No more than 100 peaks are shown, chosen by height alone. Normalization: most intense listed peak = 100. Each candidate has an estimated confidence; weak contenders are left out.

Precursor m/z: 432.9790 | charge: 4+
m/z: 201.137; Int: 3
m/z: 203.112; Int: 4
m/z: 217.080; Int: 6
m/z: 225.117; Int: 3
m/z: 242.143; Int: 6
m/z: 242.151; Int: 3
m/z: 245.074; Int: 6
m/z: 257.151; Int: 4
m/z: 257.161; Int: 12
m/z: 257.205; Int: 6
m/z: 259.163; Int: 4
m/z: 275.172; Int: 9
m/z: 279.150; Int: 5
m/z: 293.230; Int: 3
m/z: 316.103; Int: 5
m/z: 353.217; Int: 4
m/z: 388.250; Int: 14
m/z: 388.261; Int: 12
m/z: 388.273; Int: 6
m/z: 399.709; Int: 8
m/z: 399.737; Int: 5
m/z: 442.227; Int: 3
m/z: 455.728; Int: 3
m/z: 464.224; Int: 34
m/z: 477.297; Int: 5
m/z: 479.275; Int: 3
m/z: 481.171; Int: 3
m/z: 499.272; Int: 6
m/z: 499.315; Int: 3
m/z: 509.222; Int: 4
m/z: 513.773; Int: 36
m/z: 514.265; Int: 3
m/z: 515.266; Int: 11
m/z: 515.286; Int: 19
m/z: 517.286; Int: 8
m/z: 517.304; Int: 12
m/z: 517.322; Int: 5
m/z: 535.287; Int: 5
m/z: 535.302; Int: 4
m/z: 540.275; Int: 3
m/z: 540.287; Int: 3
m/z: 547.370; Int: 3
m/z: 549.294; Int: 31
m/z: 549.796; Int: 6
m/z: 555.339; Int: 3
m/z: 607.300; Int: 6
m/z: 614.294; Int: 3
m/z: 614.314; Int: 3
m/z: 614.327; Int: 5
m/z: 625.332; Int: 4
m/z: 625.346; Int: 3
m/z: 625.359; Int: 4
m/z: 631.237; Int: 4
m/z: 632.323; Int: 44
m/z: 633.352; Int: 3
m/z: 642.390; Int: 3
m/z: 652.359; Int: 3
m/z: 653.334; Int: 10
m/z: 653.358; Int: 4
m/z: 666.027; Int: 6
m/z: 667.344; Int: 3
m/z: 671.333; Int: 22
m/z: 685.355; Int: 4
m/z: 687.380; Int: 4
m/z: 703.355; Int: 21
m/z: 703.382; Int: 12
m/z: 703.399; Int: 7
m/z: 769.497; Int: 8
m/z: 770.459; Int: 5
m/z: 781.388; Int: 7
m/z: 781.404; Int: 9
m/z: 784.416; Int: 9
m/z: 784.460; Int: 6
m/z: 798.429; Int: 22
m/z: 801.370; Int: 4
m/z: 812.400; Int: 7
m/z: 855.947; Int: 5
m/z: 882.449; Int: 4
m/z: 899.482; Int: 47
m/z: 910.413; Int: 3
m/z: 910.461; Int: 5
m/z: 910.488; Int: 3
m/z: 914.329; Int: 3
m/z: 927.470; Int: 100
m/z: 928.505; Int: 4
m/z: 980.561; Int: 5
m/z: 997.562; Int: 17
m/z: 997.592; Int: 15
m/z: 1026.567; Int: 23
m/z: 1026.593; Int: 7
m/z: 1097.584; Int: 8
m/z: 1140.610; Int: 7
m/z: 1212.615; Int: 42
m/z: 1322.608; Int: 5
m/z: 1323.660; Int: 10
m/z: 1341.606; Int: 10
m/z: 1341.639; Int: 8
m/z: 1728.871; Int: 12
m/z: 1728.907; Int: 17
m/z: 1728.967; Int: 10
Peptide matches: {"DRERIQEVADELQK": 0.99}
Molecular formula: C71H121N23O27
Calculated monoisotopic mass: 1727.8802 Da
Mass error: +3.9 ppm
Protein match: ADP-ribosylation factor 4 (ARF4, P18085)
Organism: Homo sapiens
Observed mass: 1727.887 Da
Ions assigned: 217.080: DE-28 internal, 242.151: IQ internal, 245.074: DE internal, 257.161: y2-18, 259.163: y4^2, 275.172: y2, 279.150: b4^2, 388.250: y3, 399.709: b6^2, 455.728: b7-17^2, 464.224: b7^2, 499.272: y4-18, 513.773: b8^2, 517.304: y4, 540.275: b4-17, 540.287: b9-18^2, 549.294: b9^2, 549.796: b9^2 M+1, 555.339: RERI internal, 614.314: y5-18, 632.323: y5, 652.359: b5-18, 653.334: b5-17, 671.333: b11^2, 685.355: y6-18, 703.355: y6, 781.388: b6-17, 784.416: y7-18, 798.429: b6, 899.482: a7, 910.461: b7-17, 927.470: b7, 1026.567: b8, 1097.584: b9, 1212.615: b10, 1323.660: b11-18, 1341.639: b11, 1728.907: p

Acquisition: The sample was taken from Homo sapiens. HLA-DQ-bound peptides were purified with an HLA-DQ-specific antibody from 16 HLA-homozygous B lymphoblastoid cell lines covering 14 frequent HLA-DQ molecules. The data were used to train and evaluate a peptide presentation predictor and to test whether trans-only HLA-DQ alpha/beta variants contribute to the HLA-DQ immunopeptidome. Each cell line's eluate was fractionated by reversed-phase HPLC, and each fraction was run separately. Sample conditions: run type: fraction series; strain: IHW09063; material: HLA-homozygous B lymphoblastoid cells; medium: RPMI with 15% fetal bovine serum and sodium pyruvate; extract: HLA-DQ-bound peptides (SPVL3 antibody affinity eluate); fraction: RP-HPLC fraction 19. A protease was not used on the sample before the peptides were measured. Which instrument? TripleTOF 5600.